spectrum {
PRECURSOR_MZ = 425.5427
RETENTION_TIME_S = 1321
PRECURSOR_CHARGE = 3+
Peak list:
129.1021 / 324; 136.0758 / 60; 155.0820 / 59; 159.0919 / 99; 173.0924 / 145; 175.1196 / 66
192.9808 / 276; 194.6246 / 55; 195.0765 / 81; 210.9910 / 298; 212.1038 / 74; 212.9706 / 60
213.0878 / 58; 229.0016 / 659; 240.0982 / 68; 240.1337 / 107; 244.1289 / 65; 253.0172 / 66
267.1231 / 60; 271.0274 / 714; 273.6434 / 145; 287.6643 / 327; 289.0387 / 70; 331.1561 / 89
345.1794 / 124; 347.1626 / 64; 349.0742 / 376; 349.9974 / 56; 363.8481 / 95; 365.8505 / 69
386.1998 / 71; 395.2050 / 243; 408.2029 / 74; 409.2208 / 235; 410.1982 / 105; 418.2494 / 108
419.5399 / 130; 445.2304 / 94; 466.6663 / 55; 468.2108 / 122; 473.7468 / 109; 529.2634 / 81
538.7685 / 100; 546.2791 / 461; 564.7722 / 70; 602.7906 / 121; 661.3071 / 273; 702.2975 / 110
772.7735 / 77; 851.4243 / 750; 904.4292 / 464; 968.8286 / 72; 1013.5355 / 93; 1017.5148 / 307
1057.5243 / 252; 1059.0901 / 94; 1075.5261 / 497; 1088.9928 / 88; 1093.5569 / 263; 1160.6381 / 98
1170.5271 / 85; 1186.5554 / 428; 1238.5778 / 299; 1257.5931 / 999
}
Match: QELDKDHARY
P(correct): 0.99
Runners-up: -
PTMs: none; Precursor mass error: +0.9 ppm; Backbone bonds with an ion: 6 of 9; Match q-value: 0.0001
Identified fragments:
136.08 → imm Y
240.10 → b2-H2O
273.64 → y4++
331.16 → y5++
386.20 → y6-H2O++
395.21 → y6++
409.22 → y3
419.54 → precursor-H2O+++
468.21 → b4-H2O
546.28 → y4
564.77 → y9-H2O++
661.31 → y5
904.43 → y7
1017.51 → y8
1075.53 → b9-H2O

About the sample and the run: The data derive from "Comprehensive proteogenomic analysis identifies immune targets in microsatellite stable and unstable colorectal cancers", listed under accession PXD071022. Source organism: Homo sapiens. Recorded for this sample: material: primary tumor tissue (sigmoid colon); clinical group: colon adenocarcinoma; extract: HLA class I peptides (W6/32 immunoprecipitation). The peptides went into the measurement without being digested by a protease. The measurements were made on Orbitrap Ascend.